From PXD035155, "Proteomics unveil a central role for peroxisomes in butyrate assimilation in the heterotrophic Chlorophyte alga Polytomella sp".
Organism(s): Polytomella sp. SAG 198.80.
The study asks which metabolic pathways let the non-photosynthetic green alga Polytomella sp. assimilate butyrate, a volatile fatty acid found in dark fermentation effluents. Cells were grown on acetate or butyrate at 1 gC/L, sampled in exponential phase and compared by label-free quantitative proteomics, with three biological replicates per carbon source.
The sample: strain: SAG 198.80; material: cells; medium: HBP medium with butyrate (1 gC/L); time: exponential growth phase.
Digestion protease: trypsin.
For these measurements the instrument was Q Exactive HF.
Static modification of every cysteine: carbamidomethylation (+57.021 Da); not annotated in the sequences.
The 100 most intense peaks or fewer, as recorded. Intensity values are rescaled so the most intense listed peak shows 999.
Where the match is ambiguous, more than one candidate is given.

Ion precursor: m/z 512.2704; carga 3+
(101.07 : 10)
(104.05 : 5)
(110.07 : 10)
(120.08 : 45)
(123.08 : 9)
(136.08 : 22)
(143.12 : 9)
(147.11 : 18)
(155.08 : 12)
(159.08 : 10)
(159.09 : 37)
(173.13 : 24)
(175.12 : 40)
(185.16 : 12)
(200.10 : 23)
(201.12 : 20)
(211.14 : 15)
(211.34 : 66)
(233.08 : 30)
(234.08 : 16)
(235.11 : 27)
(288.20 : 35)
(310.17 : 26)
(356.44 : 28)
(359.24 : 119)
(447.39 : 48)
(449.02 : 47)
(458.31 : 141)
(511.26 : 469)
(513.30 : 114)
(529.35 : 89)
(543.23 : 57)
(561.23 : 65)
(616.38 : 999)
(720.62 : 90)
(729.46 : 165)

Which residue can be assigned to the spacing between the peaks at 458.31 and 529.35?
The gap is 71.04, which matches alanine (A), residue mass 71.04.

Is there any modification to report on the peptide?
No, nothing to report.

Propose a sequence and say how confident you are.
#1 GAAEFGSWISAVALR - 99%

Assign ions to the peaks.
mz,ion
101.07,a2
120.08,immonium F
159.08,internal SA
159.09,immonium W
173.13,internal IS-CO
175.12,y1
200.10,b3
201.12,internal IS
288.20,y2
359.24,y3
458.31,y4
529.35,y5
616.38,y6
729.46,y7

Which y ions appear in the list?
y1, y2, y3, y4, y5, y6 and y7.

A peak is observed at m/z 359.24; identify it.
Assignment for m/z 359.24: y3, i.e. the last 3 residues (ALR), charge 1+.